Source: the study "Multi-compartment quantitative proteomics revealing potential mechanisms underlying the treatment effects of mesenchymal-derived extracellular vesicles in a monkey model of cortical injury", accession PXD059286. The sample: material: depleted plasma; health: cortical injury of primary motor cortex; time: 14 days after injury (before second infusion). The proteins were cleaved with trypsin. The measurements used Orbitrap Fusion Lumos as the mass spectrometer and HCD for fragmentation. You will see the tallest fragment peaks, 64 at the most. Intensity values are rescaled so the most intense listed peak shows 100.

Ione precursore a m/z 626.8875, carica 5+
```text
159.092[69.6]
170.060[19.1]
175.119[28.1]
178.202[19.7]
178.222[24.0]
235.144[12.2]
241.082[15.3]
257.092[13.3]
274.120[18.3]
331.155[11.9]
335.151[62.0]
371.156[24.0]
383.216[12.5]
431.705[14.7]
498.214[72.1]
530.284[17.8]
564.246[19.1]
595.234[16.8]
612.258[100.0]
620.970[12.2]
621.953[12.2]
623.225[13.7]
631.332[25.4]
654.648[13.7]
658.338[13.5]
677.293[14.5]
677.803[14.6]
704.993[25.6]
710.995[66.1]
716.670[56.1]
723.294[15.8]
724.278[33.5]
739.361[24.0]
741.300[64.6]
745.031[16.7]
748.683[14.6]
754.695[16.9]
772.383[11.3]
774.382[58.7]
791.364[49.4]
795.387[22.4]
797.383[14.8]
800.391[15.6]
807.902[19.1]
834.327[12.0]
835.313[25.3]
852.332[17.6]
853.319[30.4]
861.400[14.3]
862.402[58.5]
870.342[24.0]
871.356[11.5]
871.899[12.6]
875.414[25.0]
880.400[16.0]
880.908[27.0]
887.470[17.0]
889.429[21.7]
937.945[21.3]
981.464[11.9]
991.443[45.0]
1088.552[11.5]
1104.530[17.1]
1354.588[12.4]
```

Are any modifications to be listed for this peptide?
Yes, as follows: carbamidomethylation on C26.

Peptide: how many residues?
A total of 27 residues.

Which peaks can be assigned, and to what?
mz,ion
175.119,y1 +R
335.151,y2 +C(cam)
498.214,y3 +Y
612.258,y4 +N
741.300,y5 +E
371.156,y5++
870.342,y6 +E
677.293,y11++
880.400,y15++
861.400,y22+++
274.120,b2 +WS
889.429,b16++
937.945,b17++ +P
981.464,b18++ +S
654.648,b18+++
716.670,b20+++ +EG
797.383,b22+++ +LE
595.234,y4-NH3
723.294,y5-H2O
724.278,y5-NH3
852.332,y6-H2O
853.319,y6-NH3
880.908,b16-NH3++
159.092,immonium W

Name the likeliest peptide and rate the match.
WSSTSPHRPTFSPATHPSEGLEENYC(cam)R
How sure: 99%